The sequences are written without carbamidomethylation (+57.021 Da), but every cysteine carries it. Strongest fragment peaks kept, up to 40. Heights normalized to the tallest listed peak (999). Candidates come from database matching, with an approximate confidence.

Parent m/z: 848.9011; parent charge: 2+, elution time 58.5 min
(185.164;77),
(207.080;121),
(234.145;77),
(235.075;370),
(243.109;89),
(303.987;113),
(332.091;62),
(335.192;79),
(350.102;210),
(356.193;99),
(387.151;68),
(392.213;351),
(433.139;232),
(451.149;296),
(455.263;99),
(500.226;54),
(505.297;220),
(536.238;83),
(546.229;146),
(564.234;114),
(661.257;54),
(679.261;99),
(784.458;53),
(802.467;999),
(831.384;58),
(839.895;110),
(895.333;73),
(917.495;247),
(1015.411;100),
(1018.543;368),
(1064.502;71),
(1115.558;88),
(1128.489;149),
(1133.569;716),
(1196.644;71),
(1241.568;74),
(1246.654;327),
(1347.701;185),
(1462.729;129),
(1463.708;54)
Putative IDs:
1. M[Oxidation]SDTLDTDPSLLGTSK (prob. 99%)
Elemental formula: C69H117N17O30S | Monoisotopic mass: 1695.7873 Da | Mass error: +0.2 ppm | Intensity explained: 83% | Backbone bonds with an ion: 11 of 15 | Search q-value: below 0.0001 | From protein: Ras-related protein Rab-3B (RAB3B, P10948) | Protein positions: 187-202 | Species: Bos taurus | Observed mass: 1695.788 Da
Explained peaks:
  802.47 y8
  1133.57 y11
  235.08 b2
  1018.54 y10
  392.21 y4
  1246.65 y12
  451.15 b4
  917.50 y9
  433.14 b4-H2O
  505.30 y5
  350.10 b3
  1347.70 y13
  546.23 b5-H2O
  1462.73 y14
  207.08 a2
  564.23 b5
  839.90 precursor-H2O^2
  679.26 b6
  1115.56 y11-H2O
  536.24 a5
  335.19 y3
  234.15 y2
  895.33 b8
  387.15 b4-CH4SO
  332.09 b3-H2O
  784.46 y8-H2O
Likely also present: VINQILTEM[Oxidation]DGMSTK [z=2] - b4 455.26, y9 1015.41, y10 1128.49, y11 1241.57

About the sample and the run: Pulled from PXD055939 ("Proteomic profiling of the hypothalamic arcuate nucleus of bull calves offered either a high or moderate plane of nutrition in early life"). The sample comes from Bos taurus. Sample details: material: hypothalamic arcuate nucleus. Protease for the digest: trypsin. Instrument used: Q Exactive HF. Fragmentation used: HCD.